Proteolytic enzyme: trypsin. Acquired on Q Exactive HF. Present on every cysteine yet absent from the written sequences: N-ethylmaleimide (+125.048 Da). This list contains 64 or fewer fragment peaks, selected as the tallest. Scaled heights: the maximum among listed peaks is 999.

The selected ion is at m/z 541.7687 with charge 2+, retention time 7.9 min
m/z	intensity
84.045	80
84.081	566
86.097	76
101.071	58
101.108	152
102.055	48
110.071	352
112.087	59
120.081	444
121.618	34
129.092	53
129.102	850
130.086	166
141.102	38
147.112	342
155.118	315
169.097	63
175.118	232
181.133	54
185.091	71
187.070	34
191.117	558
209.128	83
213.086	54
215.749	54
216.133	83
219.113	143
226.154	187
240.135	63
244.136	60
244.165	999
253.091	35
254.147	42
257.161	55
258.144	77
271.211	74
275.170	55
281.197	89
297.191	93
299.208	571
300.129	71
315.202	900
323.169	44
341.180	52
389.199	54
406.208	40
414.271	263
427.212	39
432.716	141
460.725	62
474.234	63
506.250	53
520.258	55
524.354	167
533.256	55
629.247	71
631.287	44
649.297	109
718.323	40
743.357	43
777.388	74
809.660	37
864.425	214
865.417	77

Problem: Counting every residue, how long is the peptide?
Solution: 9 residues.

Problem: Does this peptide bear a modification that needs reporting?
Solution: Nope.

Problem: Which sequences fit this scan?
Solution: AFSKENMQK
Confidence: 0.99
Other candidates: none

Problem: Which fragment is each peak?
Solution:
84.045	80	Imm-E-H2O
84.081	566	Imm-K-NH3
86.097	76	n/a
101.071	58	Imm-Q
101.108	152	Imm-K
102.055	48	Imm-E
110.071	352	n/a
112.087	59	n/a
120.081	444	Imm-F
121.618	34	n/a
129.092	53	n/a
129.102	850	y1-H2O
130.086	166	y1-NH3
141.102	38	n/a
147.112	342	y1
155.118	315	n/a
169.097	63	n/a
175.118	232	n/a
181.133	54	n/a
185.091	71	n/a
187.070	34	n/a
191.117	558	a2
209.128	83	n/a
213.086	54	n/a
215.749	54	n/a
216.133	83	n/a
219.113	143	b2
226.154	187	n/a
240.135	63	n/a
244.136	60	n/a
244.165	999	n/a
253.091	35	n/a
254.147	42	n/a
257.161	55	y2-H2O
258.144	77	y2-NH3
271.211	74	n/a
275.170	55	y2
281.197	89	n/a
297.191	93	n/a
299.208	571	n/a
300.129	71	n/a
315.202	900	n/a
323.169	44	n/a
341.180	52	n/a
389.199	54	y6^2
406.208	40	y3
414.271	263	n/a
427.212	39	n/a
432.716	141	y7^2
460.725	62	n/a
474.234	63	n/a
506.250	53	y8^2
520.258	55	y4
524.354	167	n/a
533.256	55	precursor-NH3^2
629.247	71	n/a
631.287	44	y5-H2O
649.297	109	y5
718.323	40	n/a
743.357	43	n/a
777.388	74	y6
809.660	37	n/a
864.425	214	y7
865.417	77	n/a

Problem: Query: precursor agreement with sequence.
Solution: Taking 541.7686 as the calculated m/z, the error equals +0.2 ppm.

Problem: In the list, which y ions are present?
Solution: y1, y2, y3, y4, y5, y6, y7 and y8.